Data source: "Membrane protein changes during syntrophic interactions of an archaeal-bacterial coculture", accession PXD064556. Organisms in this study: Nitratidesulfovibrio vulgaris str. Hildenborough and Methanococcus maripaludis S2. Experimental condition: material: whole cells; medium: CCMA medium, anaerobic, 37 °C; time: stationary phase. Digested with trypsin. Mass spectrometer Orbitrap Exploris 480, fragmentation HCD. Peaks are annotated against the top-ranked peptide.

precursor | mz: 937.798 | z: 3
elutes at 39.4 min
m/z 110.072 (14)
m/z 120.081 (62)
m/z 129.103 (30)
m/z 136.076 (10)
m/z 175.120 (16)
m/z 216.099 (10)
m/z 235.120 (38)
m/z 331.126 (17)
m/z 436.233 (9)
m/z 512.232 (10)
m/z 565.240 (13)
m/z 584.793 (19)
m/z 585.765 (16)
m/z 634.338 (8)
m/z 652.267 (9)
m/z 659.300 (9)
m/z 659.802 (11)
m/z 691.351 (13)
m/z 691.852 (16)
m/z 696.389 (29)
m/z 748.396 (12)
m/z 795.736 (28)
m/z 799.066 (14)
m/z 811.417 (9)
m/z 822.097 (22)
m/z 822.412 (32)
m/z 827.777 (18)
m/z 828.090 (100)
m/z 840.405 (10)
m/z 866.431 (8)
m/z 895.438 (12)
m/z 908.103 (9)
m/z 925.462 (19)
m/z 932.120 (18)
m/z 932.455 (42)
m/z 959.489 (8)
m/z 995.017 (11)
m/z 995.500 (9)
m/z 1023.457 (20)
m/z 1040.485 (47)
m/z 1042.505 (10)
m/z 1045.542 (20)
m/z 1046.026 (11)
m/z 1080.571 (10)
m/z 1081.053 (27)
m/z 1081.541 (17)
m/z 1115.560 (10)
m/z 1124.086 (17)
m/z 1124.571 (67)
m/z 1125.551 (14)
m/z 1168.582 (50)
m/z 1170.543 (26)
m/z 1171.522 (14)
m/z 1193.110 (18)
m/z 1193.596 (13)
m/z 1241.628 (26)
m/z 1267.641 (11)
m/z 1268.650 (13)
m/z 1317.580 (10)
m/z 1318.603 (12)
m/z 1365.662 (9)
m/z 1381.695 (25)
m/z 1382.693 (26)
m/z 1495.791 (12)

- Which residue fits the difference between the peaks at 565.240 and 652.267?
  The gap amounts to 87.027; the matching residue is serine (S) at residue mass 87.032.

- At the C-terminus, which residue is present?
  Arginine (R)

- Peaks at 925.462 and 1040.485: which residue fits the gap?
  The gap is 115.023, which matches aspartate (D), residue mass 115.027.

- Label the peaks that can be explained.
  175.120  y1 +R
436.233  y3 +NF
696.389  y5 +FL
811.417  y6 +D
925.462  y7 +N
1040.485  y8 +D
1168.582  y9 +K
584.793  y9++
1267.641  y10 +V
1381.695  y11 +N
691.351  y11++
216.099  b2 +TN
331.126  b3 +D
565.240  b5 +PH
652.267  b6 +S
1023.457  b10
512.232  b10++
585.765  b11++ +F
659.300  b12++ +F
1115.560  y19-NH3++
932.120  prec-NH3+++
110.072  imm. H
120.081  imm. F
659.802  b12++ isotope
691.852  y11++ isotope
932.455  prec-NH3+++ isotope
1268.650  y10 isotope
1382.693  y11 isotope

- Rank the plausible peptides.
  TNDPHSATAQFFINVKDNDFLNFR
How sure: confident, 99%

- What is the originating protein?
  Peptidyl-prolyl cis-trans isomerase (ppiB-2, Q72AW7, Nitratidesulfovibrio vulgaris), residues 88 to 111.

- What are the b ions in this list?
  b2, b3, b5, b6, b10, b11 and b12.